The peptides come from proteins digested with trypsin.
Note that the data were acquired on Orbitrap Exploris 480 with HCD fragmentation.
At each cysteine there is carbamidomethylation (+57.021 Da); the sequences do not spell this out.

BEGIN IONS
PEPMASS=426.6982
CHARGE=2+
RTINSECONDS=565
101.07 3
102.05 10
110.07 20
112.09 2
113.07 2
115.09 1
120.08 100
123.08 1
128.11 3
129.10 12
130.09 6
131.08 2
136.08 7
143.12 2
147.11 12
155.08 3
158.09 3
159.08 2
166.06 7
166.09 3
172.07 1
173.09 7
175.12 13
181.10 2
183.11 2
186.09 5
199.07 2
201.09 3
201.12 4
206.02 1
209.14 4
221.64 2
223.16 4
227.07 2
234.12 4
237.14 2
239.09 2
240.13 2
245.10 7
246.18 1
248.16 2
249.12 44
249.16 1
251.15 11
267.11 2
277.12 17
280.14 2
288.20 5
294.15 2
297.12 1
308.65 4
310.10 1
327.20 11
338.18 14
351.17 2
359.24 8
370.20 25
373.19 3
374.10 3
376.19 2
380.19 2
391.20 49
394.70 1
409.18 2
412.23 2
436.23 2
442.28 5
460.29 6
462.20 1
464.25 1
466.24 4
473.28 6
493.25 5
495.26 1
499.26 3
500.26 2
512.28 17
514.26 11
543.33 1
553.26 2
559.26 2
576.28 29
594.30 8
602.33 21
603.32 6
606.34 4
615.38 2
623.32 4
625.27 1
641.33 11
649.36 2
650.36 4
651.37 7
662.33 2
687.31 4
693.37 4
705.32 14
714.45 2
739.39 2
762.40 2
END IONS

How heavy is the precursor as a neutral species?
It is 851.382 Da, since (m/z − 1.00728) × 2 gives that value.

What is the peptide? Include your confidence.
1. FEGQPM[Oxidation]K: 99%

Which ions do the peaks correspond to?
147.11 → y1 +K
294.15 → y2 +M[Oxidation]
391.20 → y3 +P
576.28 → y5 +GQ
705.32 → y6 +E
277.12 → b2 +FE
462.20 → b4 +GQ
559.26 → b5 +P
129.10 → y1-H2O
130.09 → y1-NH3
327.20 → y3-CH4SO
373.19 → y3-H2O
512.28 → y5-CH4SO
641.33 → y6-CH4SO
687.31 → y6-H2O
249.12 → a2
394.70 → parent-CH4SO 2+
245.10 → internal-PM[Oxidation]
101.07 → imm. Q
102.05 → imm. E
120.08 → imm. F
Likely co-fragmented peptide: HVQQLVK, 2+, precursor 426.26. Ions: b2 237.14, y2 246.18, b4 493.25, b5 606.34, y5 615.38, y6 714.45